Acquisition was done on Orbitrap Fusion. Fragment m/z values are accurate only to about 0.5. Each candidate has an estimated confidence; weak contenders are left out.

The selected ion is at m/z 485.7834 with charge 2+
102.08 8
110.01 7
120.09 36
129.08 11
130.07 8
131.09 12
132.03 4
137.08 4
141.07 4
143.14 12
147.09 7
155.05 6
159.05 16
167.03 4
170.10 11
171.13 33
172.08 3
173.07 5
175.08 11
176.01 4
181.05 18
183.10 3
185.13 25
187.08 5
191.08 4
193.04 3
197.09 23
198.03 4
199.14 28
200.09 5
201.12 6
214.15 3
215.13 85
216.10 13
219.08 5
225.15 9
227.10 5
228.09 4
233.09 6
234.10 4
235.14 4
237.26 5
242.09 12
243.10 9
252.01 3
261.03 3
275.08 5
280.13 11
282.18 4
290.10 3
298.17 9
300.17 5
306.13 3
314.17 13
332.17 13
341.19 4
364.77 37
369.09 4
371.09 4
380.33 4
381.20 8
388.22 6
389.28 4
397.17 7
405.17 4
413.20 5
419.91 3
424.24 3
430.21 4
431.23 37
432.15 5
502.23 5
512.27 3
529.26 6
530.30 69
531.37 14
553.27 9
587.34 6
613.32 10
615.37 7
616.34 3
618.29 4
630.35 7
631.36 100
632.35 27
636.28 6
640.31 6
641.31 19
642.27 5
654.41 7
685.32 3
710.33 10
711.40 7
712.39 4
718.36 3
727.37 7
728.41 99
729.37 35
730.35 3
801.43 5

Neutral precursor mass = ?
That works out to 969.552 Da: (m/z − 1.00728) × 2.

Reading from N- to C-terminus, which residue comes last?
That is arginine (R).

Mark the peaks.
185.13: y1 +R[+10.0083], 332.17: y2 +F, 431.23: y3 +V, 530.30: y4 +V, 631.36: y5 +T, 728.41: y6 +P, 364.77: y6++, 243.10: b2 +EL, 314.17: y2-H2O, 613.32: y5-H2O, 225.15: b2-H2O, 102.08: a1, 215.13: a2, 120.09: imm F, 432.15: y3 M+1, 531.37: y4 M+1, 632.35: y5 M+1, 729.37: y6 M+1

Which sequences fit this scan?
ELPTVVFR[+10.0083]
Match confidence: 0.99